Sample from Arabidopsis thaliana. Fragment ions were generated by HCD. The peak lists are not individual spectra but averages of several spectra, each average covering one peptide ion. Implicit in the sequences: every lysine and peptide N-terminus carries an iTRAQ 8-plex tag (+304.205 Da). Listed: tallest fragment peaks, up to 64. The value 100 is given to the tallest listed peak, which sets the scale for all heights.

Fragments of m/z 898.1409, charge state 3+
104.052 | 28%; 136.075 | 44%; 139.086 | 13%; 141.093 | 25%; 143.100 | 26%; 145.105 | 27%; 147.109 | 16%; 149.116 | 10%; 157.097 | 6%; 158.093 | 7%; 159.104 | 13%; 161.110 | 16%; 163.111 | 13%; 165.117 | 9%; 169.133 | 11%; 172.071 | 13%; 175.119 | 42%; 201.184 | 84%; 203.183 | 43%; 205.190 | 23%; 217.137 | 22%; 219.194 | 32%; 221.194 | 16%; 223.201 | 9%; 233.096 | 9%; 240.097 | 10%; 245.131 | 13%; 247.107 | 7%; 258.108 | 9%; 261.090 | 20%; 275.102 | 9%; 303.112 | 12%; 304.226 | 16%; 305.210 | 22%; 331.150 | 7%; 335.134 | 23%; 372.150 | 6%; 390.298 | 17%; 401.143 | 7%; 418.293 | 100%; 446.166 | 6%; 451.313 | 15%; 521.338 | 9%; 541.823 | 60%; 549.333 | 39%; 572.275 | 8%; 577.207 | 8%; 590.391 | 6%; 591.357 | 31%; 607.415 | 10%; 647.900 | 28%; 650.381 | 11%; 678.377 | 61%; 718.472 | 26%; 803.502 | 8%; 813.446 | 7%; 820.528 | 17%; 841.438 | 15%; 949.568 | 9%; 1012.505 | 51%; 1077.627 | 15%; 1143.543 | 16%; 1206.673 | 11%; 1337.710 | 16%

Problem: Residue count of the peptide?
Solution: 17 amino acid residues.

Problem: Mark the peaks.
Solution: 175.12 = y1, 607.42 = y2, 820.53 = y4, 949.57 = y5, 1077.63 = y6, 1206.67 = y7, 1337.71 = y8, 418.29 = b1, 549.33 = b2, 678.38 = b3, 841.44 = b4, 1012.51 = b6, 1143.54 = b7, 158.09 = y1-NH3, 590.39 = y2-NH3, 803.50 = y4-NH3, 390.30 = a1, 521.34 = a2, 650.38 = a3, 813.45 = a4, 172.07 = internal GN, 217.14 = internal ML-CO, 233.10 = internal ME-CO, 240.10 = internal EQ-H2O, 245.13 = internal ML, 258.11 = internal EQ, 261.09 = internal ME, 303.11 = internal GNM, 335.13 = internal YGN, 372.15 = internal QEN, 104.05 = immonium M, 136.08 = immonium Y, 305.21 = intact tag

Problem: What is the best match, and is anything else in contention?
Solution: LMEYGNMLVMEQENVKR
Chance of being right: 99%
Not ruled out: none found

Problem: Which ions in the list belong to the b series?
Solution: b1, b2, b3, b4, b6 and b7.